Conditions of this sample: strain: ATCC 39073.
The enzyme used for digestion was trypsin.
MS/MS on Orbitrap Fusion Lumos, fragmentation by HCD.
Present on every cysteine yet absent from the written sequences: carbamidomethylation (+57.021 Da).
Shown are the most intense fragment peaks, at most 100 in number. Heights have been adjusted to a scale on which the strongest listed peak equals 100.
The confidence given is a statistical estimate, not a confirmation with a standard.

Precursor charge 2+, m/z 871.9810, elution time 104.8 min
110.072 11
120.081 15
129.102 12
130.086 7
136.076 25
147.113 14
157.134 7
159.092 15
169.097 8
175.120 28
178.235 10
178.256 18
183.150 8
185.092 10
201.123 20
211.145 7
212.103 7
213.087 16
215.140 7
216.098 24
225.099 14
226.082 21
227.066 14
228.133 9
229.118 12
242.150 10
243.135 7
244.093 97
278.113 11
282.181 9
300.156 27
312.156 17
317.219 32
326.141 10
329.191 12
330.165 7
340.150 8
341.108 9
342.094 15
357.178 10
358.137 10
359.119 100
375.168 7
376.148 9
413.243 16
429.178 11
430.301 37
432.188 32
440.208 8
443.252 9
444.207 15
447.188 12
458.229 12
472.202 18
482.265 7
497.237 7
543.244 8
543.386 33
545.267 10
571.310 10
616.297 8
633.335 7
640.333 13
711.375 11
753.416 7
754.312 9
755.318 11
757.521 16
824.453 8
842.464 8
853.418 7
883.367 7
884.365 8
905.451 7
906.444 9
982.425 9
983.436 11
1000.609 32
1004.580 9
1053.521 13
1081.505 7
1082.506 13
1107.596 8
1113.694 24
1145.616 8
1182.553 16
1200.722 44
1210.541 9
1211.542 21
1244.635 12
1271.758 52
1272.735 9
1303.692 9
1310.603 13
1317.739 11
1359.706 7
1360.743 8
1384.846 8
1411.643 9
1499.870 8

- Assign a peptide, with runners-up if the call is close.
    NEDIASLQDTIIIGLK | confident, 99%

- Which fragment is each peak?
  y1 = 147.113, y3 = 317.219, y4 = 430.301, y5 = 543.386, y7 = 757.521, y9 = 1000.609, y10 = 1113.694, y11 = 1200.722, y12 = 1271.758, y13 = 1384.846, y14 = 1499.870, b2 = 244.093, b3 = 359.119, b4 = 472.202, b5 = 543.244, y1-H2O = 129.102, y1-NH3 = 130.086, b2-H2O = 226.082, b2-NH3 = 227.066, b3-H2O = 341.108, b3-NH3 = 342.094, b11-H2O = 1182.553, a2 = 216.098, a4 = 444.207, int SL = 201.123, int TI = 215.140, int DI = 229.118, int LQ = 242.150, int DIA = 300.156, int DTI-H2O = 312.156, int DTI = 330.165, int LQD = 357.178, int DTII = 443.252, int LQDT = 458.229
Probable co-eluting peptide: GTATTVEVVEGMEFDR [z=2] - y1 = 175.120, y7 = 883.367, y8 = 982.425, y9 = 1081.505, y10 = 1210.541